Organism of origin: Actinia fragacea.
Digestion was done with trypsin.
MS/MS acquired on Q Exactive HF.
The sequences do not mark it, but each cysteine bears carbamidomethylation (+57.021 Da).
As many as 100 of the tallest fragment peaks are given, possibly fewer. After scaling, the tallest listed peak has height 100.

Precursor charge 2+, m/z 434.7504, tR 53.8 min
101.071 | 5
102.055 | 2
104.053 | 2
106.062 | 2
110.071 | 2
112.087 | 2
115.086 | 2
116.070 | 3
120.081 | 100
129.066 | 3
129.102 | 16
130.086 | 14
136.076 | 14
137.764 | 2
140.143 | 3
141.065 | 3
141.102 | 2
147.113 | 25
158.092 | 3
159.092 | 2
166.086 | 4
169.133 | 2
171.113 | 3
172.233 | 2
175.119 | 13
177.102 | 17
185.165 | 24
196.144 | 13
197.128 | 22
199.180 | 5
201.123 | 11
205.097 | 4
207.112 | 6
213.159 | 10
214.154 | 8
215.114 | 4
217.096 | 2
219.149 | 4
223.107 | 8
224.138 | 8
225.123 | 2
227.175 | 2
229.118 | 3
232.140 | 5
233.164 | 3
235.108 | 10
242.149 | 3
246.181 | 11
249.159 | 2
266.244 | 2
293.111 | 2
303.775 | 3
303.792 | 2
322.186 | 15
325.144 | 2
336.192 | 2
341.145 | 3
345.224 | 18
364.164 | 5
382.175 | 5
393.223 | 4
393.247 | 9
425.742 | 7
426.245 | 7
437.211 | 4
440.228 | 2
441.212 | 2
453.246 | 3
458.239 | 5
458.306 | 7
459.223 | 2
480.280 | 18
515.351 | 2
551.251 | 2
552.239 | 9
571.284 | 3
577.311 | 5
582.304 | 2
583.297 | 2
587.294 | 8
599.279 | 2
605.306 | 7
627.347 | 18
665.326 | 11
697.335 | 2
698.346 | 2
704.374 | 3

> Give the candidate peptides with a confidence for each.
QLFSFVK 99%

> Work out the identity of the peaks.
101.07: a1
120.08: imm. F
129.10: y1-18
130.09: y1-17
147.11: y1
207.11: int. FS-28
214.15: a2
217.10: int. FS-18
224.14: b2-18
225.12: b2-17
235.11: int. FS
242.15: b2
246.18: y2
364.16: int. FSF-18
382.18: int. FSF
393.25: y3
425.74: precursor-18^2
458.24: b4-18
459.22: b4-17
480.28: y4
605.31: b5-18
627.35: y5
704.37: b6-18

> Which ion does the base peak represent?
The ion imm. F gives the peak at m/z 120.081; it corresponds to the immonium ion of phenylalanine.